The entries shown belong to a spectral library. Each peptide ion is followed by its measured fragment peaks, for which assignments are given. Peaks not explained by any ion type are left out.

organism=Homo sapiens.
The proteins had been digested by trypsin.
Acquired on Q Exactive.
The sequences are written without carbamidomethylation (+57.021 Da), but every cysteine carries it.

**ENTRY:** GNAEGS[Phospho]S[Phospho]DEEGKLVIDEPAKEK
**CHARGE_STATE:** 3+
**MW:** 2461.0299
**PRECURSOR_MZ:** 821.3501
# mz	Relative %	Annotation
426.236	7	int EPAK
514.784	5	y9^2
572.341	48	y5
663.883	12	y12^2
683.365	21	y6-H2O
701.385	30	y6
792.925	14	y14^2
798.405	5	y7-H2O
816.408	63	y7
850.445	11	y15^2
884.944	13	y16-H3PO4^2
929.493	100	y8
996.966	38	y18-H3PO4^2
1028.562	64	y9
1097.013	7	y20-H3PO4^2
1141.644	45	y10
1326.764	12	y12
Assignment confidence: 99%